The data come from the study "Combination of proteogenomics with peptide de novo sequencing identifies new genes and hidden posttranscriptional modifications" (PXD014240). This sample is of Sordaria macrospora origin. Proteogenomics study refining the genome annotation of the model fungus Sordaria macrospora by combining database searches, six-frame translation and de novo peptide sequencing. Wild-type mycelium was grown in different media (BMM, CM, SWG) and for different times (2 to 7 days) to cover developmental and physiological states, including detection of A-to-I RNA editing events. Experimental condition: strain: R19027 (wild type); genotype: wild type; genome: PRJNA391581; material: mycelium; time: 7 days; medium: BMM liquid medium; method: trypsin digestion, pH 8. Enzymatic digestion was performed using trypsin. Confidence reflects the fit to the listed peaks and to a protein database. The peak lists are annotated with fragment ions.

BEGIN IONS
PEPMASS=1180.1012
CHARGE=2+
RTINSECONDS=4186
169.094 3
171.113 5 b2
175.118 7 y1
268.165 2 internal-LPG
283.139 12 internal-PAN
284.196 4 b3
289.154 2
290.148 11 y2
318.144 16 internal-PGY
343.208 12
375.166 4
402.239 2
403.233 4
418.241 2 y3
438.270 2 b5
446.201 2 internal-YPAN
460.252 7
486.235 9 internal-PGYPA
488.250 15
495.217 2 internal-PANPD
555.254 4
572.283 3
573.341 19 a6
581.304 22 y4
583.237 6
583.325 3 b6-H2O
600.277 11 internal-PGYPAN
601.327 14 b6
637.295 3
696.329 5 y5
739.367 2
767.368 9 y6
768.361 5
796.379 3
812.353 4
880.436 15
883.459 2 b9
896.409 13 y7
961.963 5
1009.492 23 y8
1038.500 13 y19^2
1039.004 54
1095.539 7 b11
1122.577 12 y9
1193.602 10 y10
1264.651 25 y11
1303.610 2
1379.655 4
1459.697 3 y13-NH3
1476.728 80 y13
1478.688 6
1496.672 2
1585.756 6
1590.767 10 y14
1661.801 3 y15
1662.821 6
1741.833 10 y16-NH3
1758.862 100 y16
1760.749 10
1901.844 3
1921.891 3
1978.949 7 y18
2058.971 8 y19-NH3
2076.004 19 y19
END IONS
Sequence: GLLPGYPANPDAAILEADYKDR (almost certain)
PTMs: none
Formula: C106H163N27O34
Theoretical neutral mass: 2358.1856 Da
Error: +1.0 ppm
Share of listed intensity explained: 72%
Bonds covered: 19 of 21
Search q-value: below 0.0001
Taxon: Sordaria macrospora
Precursor neutral mass: 2358.188 Da
Stretches of unproven order: G1-L2, P10-D11